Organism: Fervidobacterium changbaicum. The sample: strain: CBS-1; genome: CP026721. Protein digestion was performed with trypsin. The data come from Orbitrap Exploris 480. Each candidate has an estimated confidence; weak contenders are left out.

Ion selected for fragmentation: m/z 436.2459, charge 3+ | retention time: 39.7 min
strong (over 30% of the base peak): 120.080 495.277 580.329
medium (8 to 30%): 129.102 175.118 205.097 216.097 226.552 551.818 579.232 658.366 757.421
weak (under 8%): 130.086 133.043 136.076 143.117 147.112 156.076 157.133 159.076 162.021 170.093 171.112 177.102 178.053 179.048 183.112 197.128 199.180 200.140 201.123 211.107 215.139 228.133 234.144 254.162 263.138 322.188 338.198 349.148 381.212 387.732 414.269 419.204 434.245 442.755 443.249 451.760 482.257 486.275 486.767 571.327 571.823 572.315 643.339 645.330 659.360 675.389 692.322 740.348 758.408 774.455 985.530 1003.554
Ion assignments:
* 175.118 = y(1)
* 675.389 = y(6)
* 338.198 = y(6)++
* 774.455 = y(7)
* 387.732 = y(7)++
* 451.760 = y(8)++
* 495.277 = y(9)++
* 551.818 = y(10)++
* 580.329 = y(11)++
* 205.097 = b(2)
* 658.366 = y(6)-NH3
* 442.755 = y(8)-H2O++
* 443.249 = y(8)-NH3++
* 486.275 = y(9)-H2O++
* 486.767 = y(9)-NH3++
* 571.327 = y(11)-H2O++
* 177.102 = a(2)
* 143.117 = internal GI-CO
* 171.112 = internal GI
* 183.112 = internal IS-H2O
* 200.140 = internal QV-CO
* 201.123 = internal IS
* 216.097 = internal SQ
* 228.133 = internal QV
* 120.080 = imm(F)
Proposed sequence: FGISQVGSTVRR (prob. 99%)
PTMs: none
Formula: C56H95N19O17
Calculated monoisotopic mass: 1305.7153 Da
Error: +0.4 ppm
Cleavages seen: 7 of 11
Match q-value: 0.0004
Protein: NCS2 family permease (CBS1_10130, A0ABX5QUH0)
Position in protein: 8-19
Species: Fervidobacterium changbaicum
Precursor neutral mass: 1305.716 Da
Order taken from the database: G7-R11